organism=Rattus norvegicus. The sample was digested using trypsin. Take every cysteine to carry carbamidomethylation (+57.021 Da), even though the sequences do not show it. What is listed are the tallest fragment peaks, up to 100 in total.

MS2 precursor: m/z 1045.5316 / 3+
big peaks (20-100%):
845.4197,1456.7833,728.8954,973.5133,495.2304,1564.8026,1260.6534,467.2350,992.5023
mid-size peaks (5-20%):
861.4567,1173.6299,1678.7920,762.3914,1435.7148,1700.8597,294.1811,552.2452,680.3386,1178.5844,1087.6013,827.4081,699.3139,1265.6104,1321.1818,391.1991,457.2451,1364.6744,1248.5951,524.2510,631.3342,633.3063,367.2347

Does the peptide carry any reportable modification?
No.

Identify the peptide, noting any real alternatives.
1) DKNHPAVVMWSVANEPVSSLKPAGYYFK	almost certain, 99%

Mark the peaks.
- 294.1811: y_2
- 367.2347: internal PAVV
- 457.2451: y_3
- 467.2350: a_4
- 495.2304: b_4
- 552.2452: internal PAGYY
- 633.3063: b_11^2
- 699.3139: internal PAGYYF
- 728.8954: y_13^2
- 762.3914: b_7
- 845.4197: y_7
- 861.4567: b_8
- 973.5133: y_8
- 992.5023: b_9
- 1173.6299: y_10
- 1178.5844: b_10
- 1260.6534: y_11
- 1265.6104: b_11
- 1364.6744: b_12
- 1435.7148: b_13
- 1456.7833: y_13
- 1678.7920: b_15